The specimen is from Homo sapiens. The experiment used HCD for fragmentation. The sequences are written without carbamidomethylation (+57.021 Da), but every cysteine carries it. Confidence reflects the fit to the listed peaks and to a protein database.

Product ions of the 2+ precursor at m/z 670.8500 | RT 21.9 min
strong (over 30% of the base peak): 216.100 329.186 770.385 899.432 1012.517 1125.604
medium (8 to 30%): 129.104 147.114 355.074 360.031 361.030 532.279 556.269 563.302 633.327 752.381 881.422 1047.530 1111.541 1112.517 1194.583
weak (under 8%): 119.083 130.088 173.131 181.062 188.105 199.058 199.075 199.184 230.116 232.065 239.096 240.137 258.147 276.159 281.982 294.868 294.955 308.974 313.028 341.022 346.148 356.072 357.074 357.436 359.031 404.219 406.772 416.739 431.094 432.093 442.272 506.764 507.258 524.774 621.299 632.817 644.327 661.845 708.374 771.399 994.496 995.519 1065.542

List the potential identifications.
{"SQILEHTQGAEK": "99%"}

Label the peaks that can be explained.
y1 = 147.114, y2 = 276.159, y4 = 404.219, y5 = 532.279, y6 = 633.327, y7 = 770.385, y8 = 899.432, y9 = 1012.517, y9(2+) = 506.764, y10 = 1125.604, y10(2+) = 563.302, b2 = 216.100, b3 = 329.186, b4 = 442.272, b6 = 708.374, b9 = 994.496, b10 = 1065.542, b11 = 1194.583, y1-H2O = 129.104, y1-NH3 = 130.088, y2-H2O = 258.147, y7-H2O = 752.381, y8-H2O = 881.422, b2-NH3 = 199.075, b10-H2O = 1047.530, a2 = 188.105, p-H2O(2+) = 661.845, int TQ = 230.116

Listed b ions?
b2, b3, b4, b6, b9, b10 and b11.